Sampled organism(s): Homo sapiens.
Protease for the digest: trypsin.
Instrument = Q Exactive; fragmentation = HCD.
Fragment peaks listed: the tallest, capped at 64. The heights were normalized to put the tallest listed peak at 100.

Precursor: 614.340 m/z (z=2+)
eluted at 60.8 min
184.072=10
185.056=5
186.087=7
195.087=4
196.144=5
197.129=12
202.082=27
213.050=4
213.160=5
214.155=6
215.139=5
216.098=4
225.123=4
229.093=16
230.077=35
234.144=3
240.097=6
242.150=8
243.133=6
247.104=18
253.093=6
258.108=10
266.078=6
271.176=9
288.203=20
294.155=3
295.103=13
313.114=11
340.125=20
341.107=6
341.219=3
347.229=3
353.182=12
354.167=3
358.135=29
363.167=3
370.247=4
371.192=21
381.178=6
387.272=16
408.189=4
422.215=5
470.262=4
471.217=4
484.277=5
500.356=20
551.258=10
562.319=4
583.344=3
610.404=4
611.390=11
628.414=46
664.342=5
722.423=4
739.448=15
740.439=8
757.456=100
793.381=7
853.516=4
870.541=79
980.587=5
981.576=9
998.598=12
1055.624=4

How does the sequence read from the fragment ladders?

The precursor at m/z 614.340, charge 2+, has a neutral mass of 1226.665 Da.

The y series goes from the C-terminus, and its starting value is water plus a proton (19.018):
y2 288.203: +269.185 = a gap that fits L/I + R (order open)
y3 387.272: +99.069 = V
y4 500.356: +113.084 = L/I
y5 628.414: +128.058 = Q
y6 757.456: +129.042 = E
y7 870.541: +113.085 = L/I
y8 998.598: +128.057 = Q
y9 1055.624: +57.026 = G
From the end of the y ladder to the whole peptide (MH+): 172.05 = D with the terminal +57.02

b ions in order from the N-terminus, measured from a proton (1.007):
b2 230.077: +229.070 = a gap that fits D + N (order open)
b3 358.135: +128.058 = Q
b4 471.217: +113.082 = L/I

These steps get as far as (+57.02)-DGQLEQLV[269.185], leaving the gaps open. Leu and Ile weigh the same, so both are written L.

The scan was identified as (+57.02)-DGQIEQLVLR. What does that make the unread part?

- LR: calculated 269.185, observed 269.185
Total: 1226.662 Da calculated, 1226.665 Da from the precursor.

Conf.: probable, 85%
Lower-ranked matches: D(+57.02)GQIEQLVLR (unlikely, 5%)
Matched peaks, taking the likeliest candidate:
- 186.087: int GQ
- 202.082: a2
- 213.160: int LV
- 214.155: int QI-CO
- 215.139: int IE-CO
- 225.123: int IE-H2O
- 230.077: b2
- 240.097: int EQ-H2O
- 242.150: int QI
- 243.133: int IE
- 258.108: int EQ
- 271.176: y2-NH3
- 288.203: y2
- 340.125: b3-H2O
- 341.107: b3-NH3
- 341.219: int QLV
- 353.182: int QIE-H2O
- 358.135: b3
- 370.247: y3-NH3
- 371.192: int QIE
- 387.272: y3
- 470.262: int EQLV
- 471.217: b4
- 484.277: int IEQL
- 500.356: y4
- 611.390: y5-NH3
- 628.414: y5
- 739.448: y6-H2O
- 757.456: y6
- 853.516: y7-NH3
- 870.541: y7
- 980.587: y8-H2O
- 981.576: y8-NH3
- 998.598: y8
- 1055.624: y9